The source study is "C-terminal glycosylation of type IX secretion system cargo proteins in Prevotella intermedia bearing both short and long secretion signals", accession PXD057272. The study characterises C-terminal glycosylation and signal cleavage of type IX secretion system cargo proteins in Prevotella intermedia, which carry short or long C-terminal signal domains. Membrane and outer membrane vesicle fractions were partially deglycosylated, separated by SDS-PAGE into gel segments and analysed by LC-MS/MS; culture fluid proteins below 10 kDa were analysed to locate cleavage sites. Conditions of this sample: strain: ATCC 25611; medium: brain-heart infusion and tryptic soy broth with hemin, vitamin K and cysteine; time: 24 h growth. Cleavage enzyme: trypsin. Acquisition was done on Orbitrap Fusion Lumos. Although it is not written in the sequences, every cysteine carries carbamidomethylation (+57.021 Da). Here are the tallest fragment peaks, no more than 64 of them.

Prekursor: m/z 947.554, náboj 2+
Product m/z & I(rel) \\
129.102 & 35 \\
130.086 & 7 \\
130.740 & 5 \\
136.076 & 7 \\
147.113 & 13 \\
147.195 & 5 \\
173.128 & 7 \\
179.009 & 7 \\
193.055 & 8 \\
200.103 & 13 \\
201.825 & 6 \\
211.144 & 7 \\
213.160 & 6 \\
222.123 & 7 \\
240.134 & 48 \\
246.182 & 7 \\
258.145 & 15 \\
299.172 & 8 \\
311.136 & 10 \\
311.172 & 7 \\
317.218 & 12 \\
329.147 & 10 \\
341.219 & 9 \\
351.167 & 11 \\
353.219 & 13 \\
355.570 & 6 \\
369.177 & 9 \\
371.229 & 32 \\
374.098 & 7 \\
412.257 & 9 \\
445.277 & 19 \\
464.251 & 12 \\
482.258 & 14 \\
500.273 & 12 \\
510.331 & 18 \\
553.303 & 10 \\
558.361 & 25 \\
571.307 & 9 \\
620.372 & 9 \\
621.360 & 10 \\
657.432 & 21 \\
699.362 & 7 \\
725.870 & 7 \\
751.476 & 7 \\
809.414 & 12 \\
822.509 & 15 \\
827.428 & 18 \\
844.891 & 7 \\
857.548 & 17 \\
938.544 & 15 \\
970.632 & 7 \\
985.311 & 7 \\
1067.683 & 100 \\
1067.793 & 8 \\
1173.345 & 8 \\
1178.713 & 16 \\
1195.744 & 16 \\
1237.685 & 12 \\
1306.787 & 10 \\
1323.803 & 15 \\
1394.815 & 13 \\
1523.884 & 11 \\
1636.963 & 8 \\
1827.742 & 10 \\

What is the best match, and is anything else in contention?
  EKIEAQQPLSIVLQAVK (confidence 0.99)

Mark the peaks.
129.10	y1-H2O
130.09	y1-NH3
147.11	y1
200.10	int(AQ)
211.14	int(PL)
213.16	int(IV)
240.13	b2-H2O
246.18	y2
258.15	b2
299.17	int(QAV)
311.14	int(EAQ-H2O)
317.22	y3
329.15	int(EAQ)
341.22	int(VLQ)
353.22	b3-H2O
371.23	b3
412.26	int(VLQA)
445.28	y4
482.26	b4-H2O
500.27	b4
510.33	int(PLSIV)
553.30	b5-H2O
558.36	y5
571.31	b5
657.43	y6
699.36	b6
809.41	b7-H2O
827.43	b7
857.55	y8
938.54	p-H2O 2+
970.63	y9
1067.68	y10
1178.71	y11-NH3
1195.74	y11
1237.69	b11
1306.79	y12-NH3
1323.80	y12
1523.88	y14
1636.96	y15

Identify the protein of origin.
DNA helicase RecQ (recQ, A0A0S3ULC6), residues 408 to 424; the same sequence is also encoded elsewhere (other genes: 1).